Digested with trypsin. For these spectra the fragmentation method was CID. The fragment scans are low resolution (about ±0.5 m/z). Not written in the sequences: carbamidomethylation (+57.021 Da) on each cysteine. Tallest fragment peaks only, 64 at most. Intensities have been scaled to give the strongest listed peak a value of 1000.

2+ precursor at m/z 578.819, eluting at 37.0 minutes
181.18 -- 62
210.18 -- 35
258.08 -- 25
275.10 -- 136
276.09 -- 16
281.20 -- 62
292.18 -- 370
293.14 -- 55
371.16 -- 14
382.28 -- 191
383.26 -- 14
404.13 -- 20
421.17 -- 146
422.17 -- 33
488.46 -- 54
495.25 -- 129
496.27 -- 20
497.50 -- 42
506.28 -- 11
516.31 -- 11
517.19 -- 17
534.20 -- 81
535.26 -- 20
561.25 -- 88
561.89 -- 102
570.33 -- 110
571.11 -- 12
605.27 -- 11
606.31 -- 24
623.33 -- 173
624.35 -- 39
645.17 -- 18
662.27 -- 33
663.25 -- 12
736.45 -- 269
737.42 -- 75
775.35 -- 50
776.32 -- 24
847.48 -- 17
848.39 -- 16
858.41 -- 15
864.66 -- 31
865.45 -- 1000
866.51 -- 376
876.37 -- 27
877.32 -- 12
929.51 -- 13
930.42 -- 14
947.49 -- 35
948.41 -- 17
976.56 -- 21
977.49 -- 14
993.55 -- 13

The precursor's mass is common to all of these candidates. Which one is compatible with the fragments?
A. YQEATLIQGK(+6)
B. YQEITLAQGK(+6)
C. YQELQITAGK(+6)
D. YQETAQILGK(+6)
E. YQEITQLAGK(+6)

YQELQITAGK(+6), option C. In terms of matched b and y ions, the counts are 8 for A, 10 for B, 16 for C, 8 for D and 12 for E.

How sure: 0.99
Fragment assignments: {"210.18": "y2+", "275.10": "b2-NH3+", "281.20": "y3+", "292.18": "b2+", "382.28": "y4+", "383.26": "y4+ iso1", "404.13": "b3-NH3+", "421.17": "b3+", "422.17": "b3+ iso1", "488.46": "y9-H2O++", "495.25": "y5+", "496.27": "y5+ iso1", "497.50": "y9++", "534.20": "b4+", "535.26": "b4+ iso1", "606.31": "y6-NH3+", "623.33": "y6+", "624.35": "y6+ iso1", "662.27": "b5+", "663.25": "b5+ iso1", "736.45": "y7+", "737.42": "y7+ iso1", "775.35": "b6+", "776.32": "b6+ iso1", "865.45": "y8+", "866.51": "y8+ iso1", "876.37": "b7+", "877.32": "b7+ iso1", "947.49": "b8+", "948.41": "b8+ iso1"}